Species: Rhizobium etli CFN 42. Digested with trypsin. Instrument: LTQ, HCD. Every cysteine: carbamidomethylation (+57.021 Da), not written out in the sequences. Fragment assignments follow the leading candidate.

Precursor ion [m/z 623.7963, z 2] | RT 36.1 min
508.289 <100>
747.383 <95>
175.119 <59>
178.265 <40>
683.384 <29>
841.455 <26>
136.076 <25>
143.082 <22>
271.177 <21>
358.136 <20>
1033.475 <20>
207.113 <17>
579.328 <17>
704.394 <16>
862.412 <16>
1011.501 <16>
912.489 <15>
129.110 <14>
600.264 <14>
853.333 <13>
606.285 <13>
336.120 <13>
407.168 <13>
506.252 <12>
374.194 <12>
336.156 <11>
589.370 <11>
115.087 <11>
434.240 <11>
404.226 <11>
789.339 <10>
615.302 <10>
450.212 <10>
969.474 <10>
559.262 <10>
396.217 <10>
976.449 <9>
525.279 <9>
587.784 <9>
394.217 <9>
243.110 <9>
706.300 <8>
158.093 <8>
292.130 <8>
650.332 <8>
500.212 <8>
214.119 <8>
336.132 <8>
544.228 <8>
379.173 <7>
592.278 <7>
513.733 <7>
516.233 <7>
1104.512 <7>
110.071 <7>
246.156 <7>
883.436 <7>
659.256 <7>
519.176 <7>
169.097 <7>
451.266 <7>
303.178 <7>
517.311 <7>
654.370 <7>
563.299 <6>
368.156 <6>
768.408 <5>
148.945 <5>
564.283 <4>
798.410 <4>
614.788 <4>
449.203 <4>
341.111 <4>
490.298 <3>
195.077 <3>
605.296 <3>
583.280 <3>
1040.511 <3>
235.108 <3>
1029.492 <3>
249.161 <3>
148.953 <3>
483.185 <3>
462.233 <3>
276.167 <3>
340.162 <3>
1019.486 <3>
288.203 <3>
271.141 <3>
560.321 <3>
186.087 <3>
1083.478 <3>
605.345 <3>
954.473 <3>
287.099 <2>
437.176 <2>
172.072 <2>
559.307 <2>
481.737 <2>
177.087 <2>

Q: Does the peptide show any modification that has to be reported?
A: The answer is yes: oxidation on M10.

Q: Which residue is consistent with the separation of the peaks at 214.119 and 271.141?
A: It works out to 57.022, which fits glycine (G) (residue mass 57.021).

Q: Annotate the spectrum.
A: 175.119 [y1 +R], 303.178 [y2 +Q], 450.212 [y3 +M(ox)], 563.299 [y4 +L], 650.332 [y5 +S], 747.383 [y6 +P], 374.194 [y6^2+], 862.412 [y7 +D], 976.449 [y8 +N], 1033.475 [y9 +G], 1104.512 [y10 +A], 143.082 [b2 +AA], 214.119 [b3 +A], 271.141 [b4 +G], 500.212 [b6 +ND], 158.093 [y1-NH3], 683.384 [y6-CH4SO], 798.410 [y7-CH4SO], 969.474 [y9-CH4SO], 1040.511 [y10-CH4SO], 368.156 [b5-NH3], 483.185 [b6-NH3], 115.087 [a2], 614.788 [prec-H2O^2+], 243.110 [AGN internal], 287.099 [GND internal], 358.136 [AGND internal]

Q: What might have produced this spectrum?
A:
#1 AAAGNDPSLM(ox)QR, probability 0.99
Probable co-eluting peptide: AYGADNHLGTAR, 2+, precursor 623.30. Ions: 235.108 [b2], 246.156 [y2], 292.130 [b3], 404.226 [y4], 517.311 [y5], 654.370 [y6], 768.408 [y7], 883.436 [y8], 954.473 [y9], 1011.501 [y10]